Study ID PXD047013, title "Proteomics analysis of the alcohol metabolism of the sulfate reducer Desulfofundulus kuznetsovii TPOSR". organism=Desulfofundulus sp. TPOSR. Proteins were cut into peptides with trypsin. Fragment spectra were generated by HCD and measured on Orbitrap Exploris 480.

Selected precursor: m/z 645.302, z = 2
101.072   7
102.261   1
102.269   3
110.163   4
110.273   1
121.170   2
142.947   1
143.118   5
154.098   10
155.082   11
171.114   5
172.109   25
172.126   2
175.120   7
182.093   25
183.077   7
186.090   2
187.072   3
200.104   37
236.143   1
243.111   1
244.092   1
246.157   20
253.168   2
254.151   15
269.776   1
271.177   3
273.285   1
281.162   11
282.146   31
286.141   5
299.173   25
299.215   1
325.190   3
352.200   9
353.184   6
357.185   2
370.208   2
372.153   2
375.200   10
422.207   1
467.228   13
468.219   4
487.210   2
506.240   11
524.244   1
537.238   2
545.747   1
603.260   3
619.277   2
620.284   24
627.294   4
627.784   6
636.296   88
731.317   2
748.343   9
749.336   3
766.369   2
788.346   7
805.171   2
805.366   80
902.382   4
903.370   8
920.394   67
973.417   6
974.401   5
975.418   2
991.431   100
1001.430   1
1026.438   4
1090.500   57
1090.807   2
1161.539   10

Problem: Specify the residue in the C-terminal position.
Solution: Residue: arginine (R).

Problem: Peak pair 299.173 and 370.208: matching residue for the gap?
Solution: The match is alanine (A): gap 71.035, residue mass 71.037.

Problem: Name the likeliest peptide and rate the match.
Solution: QAVAN(deam)GQNMEAR
Est. probability: 99%
Other possibilities: none in contention

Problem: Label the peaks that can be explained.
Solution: 101.072 a1, 143.118 internal-AV-CO, 171.114 internal-AV, 172.109 a2, 175.120 y1, 182.093 b2-H2O, 183.077 b2-NH3, 186.090 internal-GQ, 187.072 internal-AN(deam), 200.104 b2, 243.111 internal-QN, 244.092 internal-AN(deam)G, 246.157 y2, 271.177 a3, 281.162 b3-H2O, 282.146 b3-NH3, 286.141 internal-VAN(deam), 299.173 b3, 352.200 b4-H2O, 353.184 b4-NH3, 370.208 b4, 372.153 internal-AN(deam)GQ, 375.200 y3, 467.228 b5-H2O, 487.210 y9-H2O 2+, 506.240 y4, 524.244 b6-H2O, 537.238 y10-NH3 2+, 603.260 y5-NH3, 620.284 y5, 636.296 prec-H2O 2+, 731.317 y6-NH3, 748.343 y6, 788.346 y7-NH3, 805.366 y7, 902.382 y8-H2O, 903.370 y8-NH3, 920.394 y8, 973.417 y9-H2O, 974.401 y9-NH3, 991.431 y9, 1026.438 b10-H2O, 1090.500 y10, 1161.539 y11